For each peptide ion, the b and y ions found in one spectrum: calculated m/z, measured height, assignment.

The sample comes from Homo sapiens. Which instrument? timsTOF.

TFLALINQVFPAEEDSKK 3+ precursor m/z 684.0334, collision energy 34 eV
249.1234 26 b2+
362.2074 36 b3+
362.2398 10 y3+
403.6982 29 y7++
433.2445 53 b4+
452.2245 68 y8++
477.2667 19 y4+
525.7587 44 y9++
546.3286 51 b5+
606.3093 49 y5+
659.4127 45 b6+
696.3437 65 y12++
735.3519 31 y6+
752.8857 68 y13++
773.4556 24 b7+
806.3890 53 y7+
809.4278 35 y14++
844.9464 100 y15++
901.4883 57 y16++
901.5142 19 b8+
903.4418 93 y8+
1000.5826 37 b9+
1050.5103 36 y9+
1149.5786 20 y10+
1277.6372 31 y11+
1391.6802 16 y12+

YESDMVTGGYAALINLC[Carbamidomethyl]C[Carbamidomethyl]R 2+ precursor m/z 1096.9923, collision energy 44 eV
293.1132 20 b2+
335.1496 65 y2+
380.1452 29 b3+
495.1722 39 b4+
495.1802 52 y3+
608.2643 94 y4+
626.2126 33 b5+
722.3073 92 y5+
725.2811 45 b6+
826.3287 49 b7+
835.3913 57 y6+
883.3502 30 b8+
940.3717 24 b9+
948.4753 100 y7+
1019.5125 45 y8+
1090.5496 65 y9+
1103.4351 38 b10+
1174.4722 39 b11+
1245.5093 15 b12+
1253.6129 23 y10+
1310.6344 81 y11+
1358.5933 25 b13+
1367.6559 64 y12+
1468.7035 23 y13+
1471.6774 23 b14+
1567.7720 18 y14+
1698.8043 42 b16+
1698.8124 35 y15+

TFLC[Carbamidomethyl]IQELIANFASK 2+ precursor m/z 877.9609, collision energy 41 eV
249.1234 100 b2+
305.1819 49 y3+
362.2074 27 b3+
452.2504 78 y4+
522.2381 44 b4+
566.2933 34 y5+
635.3221 60 b5+
637.3304 23 y6+
750.4145 51 y7+
763.3807 40 b6+
863.4985 31 y8+
892.4233 40 b7+
992.5411 37 y9+
1005.5074 24 b8+
1118.5914 18 b9+
1120.5997 45 y10+
1233.6837 50 y11+
1303.6715 39 b11+
1393.7144 43 y12+
1506.7985 35 y13+

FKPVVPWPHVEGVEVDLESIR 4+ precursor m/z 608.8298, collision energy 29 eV
375.2350 39 y3+
504.2776 100 y4+
571.3602 18 b5+
617.3617 49 y5+
687.3719 69 b12++
732.3887 84 y6+
736.9061 30 b13++
801.4274 24 b14++
831.4570 23 y7+
1344.7006 50 y12+

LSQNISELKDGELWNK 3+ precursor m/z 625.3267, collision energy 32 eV
443.2249 46 b4+
551.7982 78 y9++
560.3191 72 y4+
659.8355 48 y11++
746.3832 52 y6+
837.4283 100 y14++
861.4101 87 y7+
864.4336 61 b15++
880.9443 96 y15++
989.5051 30 y8+
1102.5891 37 y9+

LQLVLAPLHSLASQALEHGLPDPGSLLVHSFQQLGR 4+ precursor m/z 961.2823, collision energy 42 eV
242.1499 36 b2+
355.2340 25 b3+
454.3024 32 b4+
473.2831 23 y4+
486.7541 44 y8++
536.2883 68 y9++
567.3865 15 b5+
638.4236 20 b6+
769.9255 44 y14++
835.4421 26 y7+
875.9654 31 y16++
961.0181 40 y18++
961.5466 100 b18++
972.5010 13 y8+
990.0573 24 b19++
1071.5695 27 y9+
1095.1257 67 b21++
1152.6392 23 b22++
1184.6534 18 y10+
1297.7375 21 y11+
1385.7354 18 y26++

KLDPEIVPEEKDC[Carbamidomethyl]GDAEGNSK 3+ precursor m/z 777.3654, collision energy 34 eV
357.2133 80 b3+
405.2092 100 y4+
583.3086 56 b5+
605.2889 65 y6+
719.7912 59 y13++
768.3176 48 y14++
777.3795 62 b13++
795.4611 70 b7+
937.3680 31 y9+
987.4415 90 y18++
1021.5565 69 b9+
1052.3949 26 y10+
1101.4969 30 y20++

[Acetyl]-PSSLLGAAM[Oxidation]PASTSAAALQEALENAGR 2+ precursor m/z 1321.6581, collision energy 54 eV
303.1775 100 y3+
417.2205 81 y4+
546.2631 59 y5+
659.3471 33 y6+
730.3842 49 y7+
886.4339 53 b9+
1100.5695 71 y10+
1171.6066 47 y11+
1400.6726 68 b15+

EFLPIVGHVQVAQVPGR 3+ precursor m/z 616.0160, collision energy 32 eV
232.1404 19 y2+
277.1183 40 b2+
329.1932 56 y3+
428.2616 54 y4+
556.3202 59 y5+
574.3202 47 y11++
623.8544 44 y12++
627.3573 92 y6+
680.3964 100 y13++
726.4257 20 y7+
728.9228 44 y14++
785.4648 94 y15++
854.4843 53 y8+
858.9990 33 y16++
953.5527 34 y9+
1147.6331 33 y11+

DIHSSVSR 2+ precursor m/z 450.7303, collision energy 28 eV
262.1510 52 y2+
361.2194 24 y3+
366.1772 51 b3+
448.2514 76 y4+
453.2092 31 b4+
535.2834 100 y5+
639.3097 13 b6+
672.3423 98 y6+
726.3417 18 b7+